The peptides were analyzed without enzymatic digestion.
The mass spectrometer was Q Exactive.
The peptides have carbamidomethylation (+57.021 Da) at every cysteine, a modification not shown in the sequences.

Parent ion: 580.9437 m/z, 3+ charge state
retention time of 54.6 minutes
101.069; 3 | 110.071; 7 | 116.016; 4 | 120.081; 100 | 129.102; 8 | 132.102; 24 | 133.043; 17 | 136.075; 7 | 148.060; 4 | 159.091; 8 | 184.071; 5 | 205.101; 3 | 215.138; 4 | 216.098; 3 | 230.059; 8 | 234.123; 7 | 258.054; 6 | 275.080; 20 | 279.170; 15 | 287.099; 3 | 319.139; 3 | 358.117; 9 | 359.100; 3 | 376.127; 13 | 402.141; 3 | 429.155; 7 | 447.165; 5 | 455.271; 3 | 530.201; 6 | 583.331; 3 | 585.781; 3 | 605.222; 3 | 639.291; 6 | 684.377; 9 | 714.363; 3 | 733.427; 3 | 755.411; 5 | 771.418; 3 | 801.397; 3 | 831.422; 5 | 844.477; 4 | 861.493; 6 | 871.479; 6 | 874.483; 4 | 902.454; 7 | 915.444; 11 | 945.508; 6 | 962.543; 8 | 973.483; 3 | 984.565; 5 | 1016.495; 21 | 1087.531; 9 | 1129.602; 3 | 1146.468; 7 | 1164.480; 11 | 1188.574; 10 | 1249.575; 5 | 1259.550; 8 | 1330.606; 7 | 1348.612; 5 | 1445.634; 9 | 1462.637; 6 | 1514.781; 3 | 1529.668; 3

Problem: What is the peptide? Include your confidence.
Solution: CNTATCATQRLANFL (0.99)

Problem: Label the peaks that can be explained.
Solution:
- 132.102: y1
- 279.170: y2
- 733.427: y6
- 861.493: y7
- 962.543: y8
- 275.080: b2
- 376.127: b3
- 447.165: b4
- 1164.480: b10
- 639.291: b11(2+)
- 1348.612: b12
- 1462.637: b13
- 844.477: y7-NH3
- 945.508: y8-NH3
- 258.054: b2-NH3
- 358.117: b3-H2O
- 359.100: b3-NH3
- 429.155: b4-H2O
- 530.201: b5-H2O
- 1146.468: b10-H2O
- 1259.550: b11-H2O
- 1330.606: b12-H2O
- 1445.634: b13-NH3
- 133.043: a1
- 216.098: int(NT)
- 455.271: int(RLAN)
- 101.069: imm(Q)
- 120.081: imm(F)

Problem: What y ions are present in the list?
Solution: y1, y2, y6, y7 and y8.

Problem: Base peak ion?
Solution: The peak at m/z 120.081 is assigned to imm(F), which represents the immonium ion of phenylalanine.